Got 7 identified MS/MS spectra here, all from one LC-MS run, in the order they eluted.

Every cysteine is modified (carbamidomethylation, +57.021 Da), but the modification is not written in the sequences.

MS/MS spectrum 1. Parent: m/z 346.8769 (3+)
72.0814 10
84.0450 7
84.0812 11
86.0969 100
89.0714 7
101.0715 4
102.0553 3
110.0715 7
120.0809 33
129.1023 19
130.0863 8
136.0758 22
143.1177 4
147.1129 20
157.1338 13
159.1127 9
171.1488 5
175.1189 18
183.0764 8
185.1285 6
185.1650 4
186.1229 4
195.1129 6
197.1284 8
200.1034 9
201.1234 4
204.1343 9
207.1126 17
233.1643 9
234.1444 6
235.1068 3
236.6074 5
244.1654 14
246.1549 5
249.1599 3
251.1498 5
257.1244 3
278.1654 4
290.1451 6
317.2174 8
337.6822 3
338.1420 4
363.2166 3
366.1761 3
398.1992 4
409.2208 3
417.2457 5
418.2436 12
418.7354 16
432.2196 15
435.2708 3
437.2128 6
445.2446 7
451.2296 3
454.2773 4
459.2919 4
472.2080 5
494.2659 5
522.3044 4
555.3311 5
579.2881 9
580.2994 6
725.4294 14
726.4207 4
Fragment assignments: 84.0450 = imm(Q-NH3), 84.0812 = imm(K-NH3), 86.0969 = imm(L/I), 101.0715 = imm(Q), 110.0715 = imm(H), 129.1023 = y1-H2O, 130.0863 = y1-NH3, 147.1129 = y1, 157.1338 = a2, 159.1127 = y3^2, 185.1285 = b2, 186.1229 = y2-H2O, 200.1034 = internal AQ, 204.1343 = y2, 251.1498 = internal HL, 257.1244 = internal AQG, 278.1654 = y5^2, 317.2174 = y3, 363.2166 = y7^2, 409.2208 = internal GLTH, 418.2436 = y8-H2O^2, 418.7354 = y8-NH3^2, 454.2773 = y4, 725.4294 = y7
Peptide call: IAQGLTHLGK picked at isotope +1 (99%)
Monoisotopic mass: 1036.6029 Da; Share of listed intensity explained: 50%; Neutral mass: 1037.609 Da (M+1 peak); Order taken from the database: I1-A2, G4-L5

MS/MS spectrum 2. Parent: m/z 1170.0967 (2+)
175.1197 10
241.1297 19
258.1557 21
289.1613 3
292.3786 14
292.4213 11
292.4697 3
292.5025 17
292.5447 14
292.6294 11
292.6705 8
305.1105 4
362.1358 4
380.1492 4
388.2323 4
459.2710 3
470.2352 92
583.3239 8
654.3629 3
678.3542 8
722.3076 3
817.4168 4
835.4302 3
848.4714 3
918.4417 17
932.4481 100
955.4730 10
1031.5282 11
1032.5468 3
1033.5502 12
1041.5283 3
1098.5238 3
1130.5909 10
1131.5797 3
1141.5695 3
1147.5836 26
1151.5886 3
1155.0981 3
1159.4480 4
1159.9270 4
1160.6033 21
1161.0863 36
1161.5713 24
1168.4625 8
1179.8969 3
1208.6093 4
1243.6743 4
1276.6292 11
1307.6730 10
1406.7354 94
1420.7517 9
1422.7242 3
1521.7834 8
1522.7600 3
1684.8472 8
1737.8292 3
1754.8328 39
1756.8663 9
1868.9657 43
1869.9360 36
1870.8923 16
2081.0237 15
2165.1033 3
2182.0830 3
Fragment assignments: 175.1197 = y1, 241.1297 = b2-NH3, 258.1557 = b2, 289.1613 = y3, 388.2323 = y4, 459.2710 = y5, 470.2352 = b4, 583.3239 = b5, 654.3629 = b6, 817.4168 = b7, 918.4417 = y12, 932.4481 = b8, 1031.5282 = y13, 1130.5909 = y14, 1160.6033 = precursor-H2O^2, 1161.0863 = precursor-NH3^2, 1208.6093 = b10, 1243.6743 = y15, 1307.6730 = b11, 1406.7354 = y16, 1420.7517 = b12, 1521.7834 = y17, 1684.8472 = y18, 1737.8292 = y19-H2O, 1868.9657 = y20, 2081.0237 = y22
Peptide call: TRPDLAYDYIVIGGGSGGSAVGGR picked at isotope +1 (99%)
Monoisotopic mass: 2337.1713 Da; Share of listed intensity explained: 62%; Neutral mass: 2338.179 Da (M+1 peak); Order taken from the database: T1-R2, P3-D4, G13-S19

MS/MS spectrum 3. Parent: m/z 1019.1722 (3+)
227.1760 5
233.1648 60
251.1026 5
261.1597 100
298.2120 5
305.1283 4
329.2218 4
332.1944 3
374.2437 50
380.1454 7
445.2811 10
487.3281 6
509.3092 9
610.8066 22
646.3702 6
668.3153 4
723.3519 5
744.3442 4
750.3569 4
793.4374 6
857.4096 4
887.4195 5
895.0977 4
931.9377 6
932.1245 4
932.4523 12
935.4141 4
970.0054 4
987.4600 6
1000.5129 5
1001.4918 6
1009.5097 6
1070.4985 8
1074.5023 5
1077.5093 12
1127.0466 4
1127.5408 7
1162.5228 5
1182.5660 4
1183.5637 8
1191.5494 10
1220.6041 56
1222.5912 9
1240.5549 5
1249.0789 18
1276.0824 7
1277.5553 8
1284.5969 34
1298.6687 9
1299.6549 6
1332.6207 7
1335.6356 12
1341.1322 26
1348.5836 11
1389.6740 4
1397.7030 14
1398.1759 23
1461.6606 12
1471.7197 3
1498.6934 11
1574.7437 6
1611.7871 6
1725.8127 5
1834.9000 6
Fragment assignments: 227.1760 = internal IL, 233.1648 = a2, 261.1597 = b2, 298.2120 = internal ILA, 374.2437 = b3, 445.2811 = internal FILA, 487.3281 = b4, 509.3092 = y4, 610.8066 = y10^2, 646.3702 = y5, 668.3153 = y11^2, 793.4374 = y6, 931.9377 = y15^2, 932.1245 = y23^3, 932.4523 = y23^3 isotope, 987.4600 = y16-NH3^2, 1009.5097 = y8, 1077.5093 = y17^2, 1127.0466 = y18^2, 1127.5408 = y18^2 isotope, 1182.5660 = y19-H2O^2, 1191.5494 = y19^2, 1220.6041 = y10, 1240.5549 = y20-NH3^2, 1249.0789 = y20^2, 1276.0824 = y21-NH3^2, 1284.5969 = y21^2, 1332.6207 = y22-NH3^2, 1335.6356 = y11, 1341.1322 = y22^2, 1498.6934 = y12, 1611.7871 = y13, 1725.8127 = y14, 1834.9000 = b15
Peptide call: LFILADEVYQHNIYDPNSEFHSFKK picked at isotope +1 (99%)
Monoisotopic mass: 3053.4923 Da; Share of listed intensity explained: 73%; Neutral mass: 3054.495 Da (M+1 peak); Order taken from the database: L1-F2, Y9-Q10, P16-N17, S18-E19, S22-K25

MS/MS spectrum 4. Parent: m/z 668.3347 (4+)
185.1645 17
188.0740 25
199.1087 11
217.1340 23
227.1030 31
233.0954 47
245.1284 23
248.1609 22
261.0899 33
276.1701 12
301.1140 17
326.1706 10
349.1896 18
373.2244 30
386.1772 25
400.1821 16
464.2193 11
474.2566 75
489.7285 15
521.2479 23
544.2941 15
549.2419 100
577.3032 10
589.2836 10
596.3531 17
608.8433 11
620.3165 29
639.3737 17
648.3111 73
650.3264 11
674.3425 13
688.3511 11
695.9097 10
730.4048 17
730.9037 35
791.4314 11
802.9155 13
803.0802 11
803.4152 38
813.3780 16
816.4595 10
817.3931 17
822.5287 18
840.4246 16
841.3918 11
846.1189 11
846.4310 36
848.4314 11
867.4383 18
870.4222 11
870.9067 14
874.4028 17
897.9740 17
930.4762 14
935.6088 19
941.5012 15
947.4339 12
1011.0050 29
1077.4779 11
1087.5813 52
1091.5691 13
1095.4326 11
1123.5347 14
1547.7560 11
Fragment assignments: 248.1609 = y2, 326.1706 = internal VPE, 386.1772 = b3, 474.2566 = y4, 521.2479 = a4, 549.2419 = b4, 589.2836 = y5, 620.3165 = a5, 648.3111 = b5, 674.3425 = y18^3, 688.3511 = y6, 813.3780 = b14^2, 817.3931 = y7, 848.4314 = y15^2, 874.4028 = b7, 930.4762 = y8, 1011.0050 = y18^2
Peptide call: RDNYVPEVSALEHDIIEVDPETK picked at isotope +2 (99%)
Monoisotopic mass: 2667.3028 Da; Share of listed intensity explained: 36%; Neutral mass: 2669.310 Da (M+2 peak); Order taken from the database: R1-N3, P6-E7, S9-D14, P20-E21, T22-K23

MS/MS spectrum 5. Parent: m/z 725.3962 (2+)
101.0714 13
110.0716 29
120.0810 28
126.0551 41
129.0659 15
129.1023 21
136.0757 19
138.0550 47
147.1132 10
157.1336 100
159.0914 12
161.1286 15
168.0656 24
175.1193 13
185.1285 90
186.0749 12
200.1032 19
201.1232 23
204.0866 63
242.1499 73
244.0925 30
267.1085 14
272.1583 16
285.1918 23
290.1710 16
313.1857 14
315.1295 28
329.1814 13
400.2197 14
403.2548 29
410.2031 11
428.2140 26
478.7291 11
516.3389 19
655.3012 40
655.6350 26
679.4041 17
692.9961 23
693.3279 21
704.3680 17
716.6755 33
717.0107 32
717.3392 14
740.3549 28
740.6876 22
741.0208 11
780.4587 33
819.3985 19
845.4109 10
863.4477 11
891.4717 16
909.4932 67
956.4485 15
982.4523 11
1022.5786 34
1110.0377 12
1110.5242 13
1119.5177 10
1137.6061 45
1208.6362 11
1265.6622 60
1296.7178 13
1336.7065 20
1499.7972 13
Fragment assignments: 101.0714 = internal AG-CO, 129.0659 = internal AG, 129.1023 = y1-H2O, 136.0757 = imm(Y), 147.1132 = y1, 157.1336 = a2, 185.1285 = b2, 200.1032 = internal AGA, 242.1499 = b3, 244.0925 = internal GAD, 272.1583 = y2-H2O, 285.1918 = a4, 290.1710 = y2, 313.1857 = b4, 315.1295 = internal AGAD, 400.2197 = a5, 403.2548 = y3, 410.2031 = b5-H2O, 428.2140 = b5, 516.3389 = y4, 679.4041 = y5, 909.4932 = y7, 1022.5786 = y8, 1137.6061 = y9, 1208.6362 = y10, 1265.6622 = y11, 1336.7065 = y12
Peptide call: LAGADIETYLLE(me)K (90%)
Monoisotopic mass: 1448.7763 Da; Share of listed intensity explained: 52%; Neutral mass: 1448.778 Da; Order taken from the database: E7-T8

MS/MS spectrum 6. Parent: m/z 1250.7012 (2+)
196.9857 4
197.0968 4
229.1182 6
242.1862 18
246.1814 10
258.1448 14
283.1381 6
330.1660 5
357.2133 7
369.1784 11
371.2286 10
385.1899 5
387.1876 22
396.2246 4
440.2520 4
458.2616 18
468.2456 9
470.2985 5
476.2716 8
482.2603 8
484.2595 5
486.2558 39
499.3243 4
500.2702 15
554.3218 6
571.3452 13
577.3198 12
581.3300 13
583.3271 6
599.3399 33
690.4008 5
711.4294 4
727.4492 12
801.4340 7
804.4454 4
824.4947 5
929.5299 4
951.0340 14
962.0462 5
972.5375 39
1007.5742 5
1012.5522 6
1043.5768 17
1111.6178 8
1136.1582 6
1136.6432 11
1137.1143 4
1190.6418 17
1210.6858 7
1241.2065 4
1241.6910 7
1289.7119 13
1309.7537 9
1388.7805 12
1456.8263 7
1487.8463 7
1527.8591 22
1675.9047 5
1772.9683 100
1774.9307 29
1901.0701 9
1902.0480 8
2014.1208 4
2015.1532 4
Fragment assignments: 229.1182 = b2, 242.1862 = internal LK, 246.1814 = y2, 258.1448 = internal TGV, 283.1381 = internal PAN, 330.1660 = b3, 357.2133 = y3-H2O, 369.1784 = b4-H2O, 371.2286 = internal TGVL, 385.1899 = internal PGMV, 387.1876 = b4, 396.2246 = internal PANI, 458.2616 = y4-H2O, 468.2456 = b5-H2O, 476.2716 = y4, 484.2595 = internal PGMVV, 486.2558 = b5, 571.3452 = a6, 577.3198 = y5, 581.3300 = b6-H2O, 583.3271 = internal PGMVVV, 599.3399 = b6, 690.4008 = y6, 801.4340 = y15-NH3^2, 804.4454 = y7, 824.4947 = b8, 951.0340 = y18^2, 962.0462 = b19^2, 972.5375 = y9, 1007.5742 = y19^2, 1012.5522 = b10, 1043.5768 = y10, 1111.6178 = b11, 1190.6418 = y11, 1210.6858 = b12, 1241.6910 = precursor-NH3^2, 1289.7119 = y12, 1309.7537 = b13, 1388.7805 = y13, 1456.8263 = b14, 1487.8463 = y14, 1527.8591 = b15, 1675.9047 = y16, 1772.9683 = y17, 1901.0701 = y18
Peptide call: VETGVLKPGMVVVFAPANITTEVK picked at isotope +1 (99%)
Monoisotopic mass: 2498.3818 Da; Share of listed intensity explained: 81%; Neutral mass: 2499.388 Da (M+1 peak); Order taken from the database: V1-E2, G9-M10, P16-A17, T21-E22, V23-K24

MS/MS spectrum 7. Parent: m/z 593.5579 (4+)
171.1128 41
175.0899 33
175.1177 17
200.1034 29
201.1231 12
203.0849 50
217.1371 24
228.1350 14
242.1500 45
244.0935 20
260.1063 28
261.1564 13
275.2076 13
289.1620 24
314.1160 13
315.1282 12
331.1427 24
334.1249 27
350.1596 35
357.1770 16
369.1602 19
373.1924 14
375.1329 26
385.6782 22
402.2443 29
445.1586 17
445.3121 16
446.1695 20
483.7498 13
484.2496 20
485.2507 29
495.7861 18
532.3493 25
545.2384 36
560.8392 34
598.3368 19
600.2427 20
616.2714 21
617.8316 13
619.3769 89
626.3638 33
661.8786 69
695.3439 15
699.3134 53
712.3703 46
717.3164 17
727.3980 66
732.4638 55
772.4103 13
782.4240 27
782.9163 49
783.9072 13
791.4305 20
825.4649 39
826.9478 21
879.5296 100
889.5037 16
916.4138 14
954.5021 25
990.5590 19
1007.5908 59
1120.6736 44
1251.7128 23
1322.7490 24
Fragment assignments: 171.1128 = b2, 175.0899 = internal AM-CO, 200.1034 = internal AQ, 201.1231 = internal IS, 203.0849 = internal AM, 242.1500 = internal LQ, 244.0935 = internal QD, 260.1063 = internal MQ, 275.2076 = y2, 315.1282 = internal QDA, 331.1427 = internal AMQ, 334.1249 = internal MAM, 373.1924 = internal MLQ, 375.1329 = internal MQD, 445.3121 = y4, 446.1695 = internal AMQD, 495.7861 = y9-NH3^2, 532.3493 = y5, 545.2384 = b5, 560.8392 = y10^2, 616.2714 = b6, 619.3769 = y6, 626.3638 = y11^2, 661.8786 = y12^2, 699.3134 = b7-H2O, 717.3164 = b7, 727.3980 = y13^2, 732.4638 = y7, 782.4240 = y14-H2O^2, 782.9163 = y14-NH3^2, 791.4305 = y14^2, 826.9478 = y15^2, 879.5296 = y8, 916.4138 = b9, 990.5590 = y9-NH3, 1007.5908 = y9, 1120.6736 = y10, 1251.7128 = y11, 1322.7490 = y12
Peptide call: VAMQDATAQMAMLQFISSGLKK picked at isotope +2 (99%)
Monoisotopic mass: 2368.1953 Da; Share of listed intensity explained: 72%; Neutral mass: 2370.202 Da (M+2 peak); Order taken from the database: V1-A2, M3-D5, G19-L20

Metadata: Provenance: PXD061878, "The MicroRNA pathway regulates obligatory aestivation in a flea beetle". Species: Psylliodes chrysocephalus. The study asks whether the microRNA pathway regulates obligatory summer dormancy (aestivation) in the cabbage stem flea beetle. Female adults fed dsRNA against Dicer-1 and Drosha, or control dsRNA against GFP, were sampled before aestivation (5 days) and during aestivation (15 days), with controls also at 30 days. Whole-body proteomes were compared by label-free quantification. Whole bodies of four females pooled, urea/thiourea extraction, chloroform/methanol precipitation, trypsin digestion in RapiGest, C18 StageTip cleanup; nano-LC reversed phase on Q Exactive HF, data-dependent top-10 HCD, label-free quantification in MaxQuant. Experimental condition: material: whole body, adult females (pool of 4). Digested with trypsin. The fragments were produced by HCD.